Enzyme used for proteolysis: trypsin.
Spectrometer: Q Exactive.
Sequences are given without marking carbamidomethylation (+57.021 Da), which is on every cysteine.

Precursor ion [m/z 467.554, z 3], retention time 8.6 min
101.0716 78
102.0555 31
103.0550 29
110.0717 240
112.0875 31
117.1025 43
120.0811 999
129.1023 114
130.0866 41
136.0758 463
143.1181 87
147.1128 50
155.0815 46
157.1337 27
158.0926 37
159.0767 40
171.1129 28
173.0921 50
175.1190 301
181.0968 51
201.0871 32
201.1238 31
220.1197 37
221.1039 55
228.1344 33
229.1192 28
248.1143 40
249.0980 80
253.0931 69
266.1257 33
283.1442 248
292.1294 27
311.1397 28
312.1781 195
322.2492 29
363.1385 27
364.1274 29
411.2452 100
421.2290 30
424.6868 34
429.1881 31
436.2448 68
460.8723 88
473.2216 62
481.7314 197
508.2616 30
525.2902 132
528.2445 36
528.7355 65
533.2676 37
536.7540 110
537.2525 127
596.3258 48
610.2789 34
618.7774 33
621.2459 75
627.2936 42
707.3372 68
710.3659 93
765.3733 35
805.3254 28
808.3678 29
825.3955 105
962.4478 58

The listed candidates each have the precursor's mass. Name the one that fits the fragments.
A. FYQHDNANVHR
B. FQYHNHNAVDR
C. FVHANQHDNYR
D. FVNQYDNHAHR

A (FYQHDNANVHR). b and y ion matches: 12 for A, 5 for B, 2 for C and 3 for D.

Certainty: high, 99%
Peak labels:
101.0716 → imm(Q)
110.0717 → imm(H)
112.0875 → imm(R-NH3)
120.0811 → imm(F)
136.0758 → imm(Y)
158.0926 → y1-NH3
175.1190 → y1
253.0931 → int HD
266.1257 → int QH
283.1442 → a2
292.1294 → int YQ
311.1397 → b2
312.1781 → y2
411.2452 → y3
429.1881 → int YQH
473.2216 → y8-NH3²⁺
481.7314 → y8²⁺
508.2616 → y4-NH3
525.2902 → y4
536.7540 → y9-H2O²⁺
537.2525 → y9-NH3²⁺
596.3258 → y5
618.7774 → y10-NH3²⁺
627.2936 → y10²⁺
710.3659 → y6
805.3254 → b6
808.3678 → y7-NH3
825.3955 → y7
962.4478 → y8